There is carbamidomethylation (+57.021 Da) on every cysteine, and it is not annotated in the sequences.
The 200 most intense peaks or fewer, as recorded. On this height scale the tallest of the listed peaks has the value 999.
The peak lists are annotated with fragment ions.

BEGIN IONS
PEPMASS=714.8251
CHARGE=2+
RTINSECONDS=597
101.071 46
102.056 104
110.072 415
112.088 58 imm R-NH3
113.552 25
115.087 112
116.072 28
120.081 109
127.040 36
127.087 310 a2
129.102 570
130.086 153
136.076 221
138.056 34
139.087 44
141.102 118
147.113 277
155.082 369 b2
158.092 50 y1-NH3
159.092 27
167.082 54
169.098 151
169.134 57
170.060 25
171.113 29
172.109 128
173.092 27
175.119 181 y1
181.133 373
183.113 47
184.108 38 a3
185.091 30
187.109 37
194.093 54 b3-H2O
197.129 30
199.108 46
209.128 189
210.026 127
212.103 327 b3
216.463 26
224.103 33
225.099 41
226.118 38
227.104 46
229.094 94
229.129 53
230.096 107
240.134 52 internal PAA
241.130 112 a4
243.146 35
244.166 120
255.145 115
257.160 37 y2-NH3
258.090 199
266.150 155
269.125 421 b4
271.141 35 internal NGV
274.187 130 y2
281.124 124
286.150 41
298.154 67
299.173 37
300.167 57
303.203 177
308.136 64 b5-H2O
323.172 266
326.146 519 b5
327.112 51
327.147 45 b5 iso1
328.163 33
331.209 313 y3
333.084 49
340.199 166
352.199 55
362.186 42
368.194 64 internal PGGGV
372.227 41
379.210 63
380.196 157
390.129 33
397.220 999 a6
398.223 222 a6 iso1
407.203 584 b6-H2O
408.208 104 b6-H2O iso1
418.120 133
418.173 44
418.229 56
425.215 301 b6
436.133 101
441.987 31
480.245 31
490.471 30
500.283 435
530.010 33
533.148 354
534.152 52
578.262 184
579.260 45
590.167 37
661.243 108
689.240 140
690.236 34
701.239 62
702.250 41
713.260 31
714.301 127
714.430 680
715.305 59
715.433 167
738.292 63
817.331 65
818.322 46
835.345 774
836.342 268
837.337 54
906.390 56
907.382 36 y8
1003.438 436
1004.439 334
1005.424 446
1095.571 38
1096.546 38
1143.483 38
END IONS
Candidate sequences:
1. GPGGGVPAACCNGVR	probable, 90%
Mods: only the fixed ones | Molecular formula: C56H93N21O19S2 | Monoisotopic mass: 1427.6398 Da | Mass error: -2.9 ppm | Intensity explained: 31% | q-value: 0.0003 | Organism: Glycine max | Observed mass: 1427.636 Da

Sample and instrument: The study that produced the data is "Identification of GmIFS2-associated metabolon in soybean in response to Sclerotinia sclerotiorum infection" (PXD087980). Organism(s): Glycine max. Recorded for this sample: strain: Williams 82; material: stem; genotype: GmIFS2-YFP transgenic; treatment: Sclerotinia sclerotiorum infection; extract: anti-GFP co-immunoprecipitation. Digestion: trypsin. The spectra were recorded on Q Exactive.